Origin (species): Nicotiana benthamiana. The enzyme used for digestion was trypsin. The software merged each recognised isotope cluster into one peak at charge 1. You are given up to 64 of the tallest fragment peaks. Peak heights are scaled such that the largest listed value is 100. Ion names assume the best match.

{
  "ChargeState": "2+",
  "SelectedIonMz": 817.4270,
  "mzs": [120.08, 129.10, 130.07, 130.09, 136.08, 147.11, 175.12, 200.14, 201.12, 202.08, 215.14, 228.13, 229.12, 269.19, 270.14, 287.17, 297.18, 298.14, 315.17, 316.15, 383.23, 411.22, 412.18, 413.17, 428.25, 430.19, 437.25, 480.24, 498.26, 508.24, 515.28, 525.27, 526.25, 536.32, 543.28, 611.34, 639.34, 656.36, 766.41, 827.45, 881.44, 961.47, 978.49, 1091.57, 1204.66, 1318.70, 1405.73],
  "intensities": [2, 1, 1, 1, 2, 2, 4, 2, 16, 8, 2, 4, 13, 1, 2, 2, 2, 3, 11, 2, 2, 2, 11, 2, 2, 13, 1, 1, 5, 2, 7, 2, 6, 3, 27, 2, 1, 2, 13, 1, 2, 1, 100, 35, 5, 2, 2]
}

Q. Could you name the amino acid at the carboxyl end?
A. Arginine, written R.

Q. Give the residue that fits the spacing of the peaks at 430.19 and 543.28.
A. gap=113.09; residue=leucine or isoleucine (L/I); residue mass=113.08

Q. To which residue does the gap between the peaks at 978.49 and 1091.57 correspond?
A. They sit 113.08 apart, and that matches leucine or isoleucine (L/I) (residue mass 113.08).

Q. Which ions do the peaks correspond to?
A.
y1+ 175.12
y3+ 437.25
y4+ 536.32
y6+ 766.41
y7+ 881.44
y8+ 978.49
y9+ 1091.57
y10+ 1204.66
y11+ 1318.70
y12+ 1405.73
b2+ 229.12
b3+ 316.15
b4+ 430.19
b5+ 543.28
b6+ 656.36
y8-NH3+ 961.47
b3-H2O+ 298.14
b4-H2O+ 412.18
b4-NH3+ 413.17
b5-H2O+ 525.27
b5-NH3+ 526.25
b6-NH3+ 639.34
a2+ 201.12
a5+ 515.28
int(NI-CO) 200.14
int(SN) 202.08
int(NI) 228.13
int(ISN) 315.17
int(ISNI) 428.25
immonium Y 136.08

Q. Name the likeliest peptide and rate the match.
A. DISNIIPDTEVYVR - firm, 99%

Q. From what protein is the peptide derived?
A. Probable carboxylesterase 2 (LOC104237316, A0A1U7XS65, Nicotiana sylvestris), residues 47 to 60.

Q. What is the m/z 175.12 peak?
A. m/z 175.12: y1+, the last residue (R), charge 1+.

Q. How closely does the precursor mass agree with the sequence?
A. theoretical_mz=817.4252; error=+2.2 ppm.